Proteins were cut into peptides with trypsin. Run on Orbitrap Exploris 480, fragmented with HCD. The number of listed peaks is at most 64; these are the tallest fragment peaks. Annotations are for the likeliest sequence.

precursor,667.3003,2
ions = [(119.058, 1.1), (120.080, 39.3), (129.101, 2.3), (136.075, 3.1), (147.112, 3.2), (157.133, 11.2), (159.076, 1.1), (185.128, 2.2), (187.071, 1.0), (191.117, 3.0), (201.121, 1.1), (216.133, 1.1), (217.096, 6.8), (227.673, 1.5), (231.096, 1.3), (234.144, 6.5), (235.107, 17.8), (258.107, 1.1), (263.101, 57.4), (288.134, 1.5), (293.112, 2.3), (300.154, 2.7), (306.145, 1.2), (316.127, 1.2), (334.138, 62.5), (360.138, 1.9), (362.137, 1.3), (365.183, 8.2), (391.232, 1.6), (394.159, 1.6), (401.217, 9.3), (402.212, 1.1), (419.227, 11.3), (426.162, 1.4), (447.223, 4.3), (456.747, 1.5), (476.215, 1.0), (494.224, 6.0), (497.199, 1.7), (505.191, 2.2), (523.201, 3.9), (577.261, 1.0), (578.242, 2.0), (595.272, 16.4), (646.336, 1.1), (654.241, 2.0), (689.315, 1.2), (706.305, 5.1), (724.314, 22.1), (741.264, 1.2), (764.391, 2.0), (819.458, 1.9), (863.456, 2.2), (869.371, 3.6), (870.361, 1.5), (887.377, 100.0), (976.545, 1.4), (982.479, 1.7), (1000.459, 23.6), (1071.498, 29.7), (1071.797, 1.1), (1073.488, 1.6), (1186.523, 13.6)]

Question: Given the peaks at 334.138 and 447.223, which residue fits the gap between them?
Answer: Spacing 113.085 -> leucine or isoleucine (L/I), residue mass 113.084.

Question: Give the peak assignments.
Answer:
120.080 → imm. F
129.101 → y1-H2O+
136.075 → imm. Y
147.112 → y1+
157.133 → int. AI-CO
159.076 → int. DA-CO
185.128 → int. AI
187.071 → int. DA
216.133 → y2-H2O+
231.096 → int. ET
234.144 → y2+
235.107 → a2+
263.101 → b2+
293.112 → int. YE
300.154 → int. DAI
306.145 → a3+
316.127 → b3-H2O+
334.138 → b3+
360.138 → int. ETE
362.137 → int. TEM
365.183 → y3+
394.159 → int. YET
419.227 → a4+
447.223 → b4+
476.215 → y4-H2O+
494.224 → y4+
523.201 → int. YETE
577.261 → y5-H2O+
578.242 → y5-NH3+
595.272 → y5+
706.305 → y6-H2O+
724.314 → y6+
869.371 → y7-H2O+
887.377 → y7+
1000.459 → y8+
1071.498 → y9+
1186.523 → y10+

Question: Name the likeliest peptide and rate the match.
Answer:
1) FDAIYETEMSK (prob. 99%)

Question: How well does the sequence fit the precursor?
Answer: A theoretical m/z of 667.3027 puts the error at -3.5 ppm.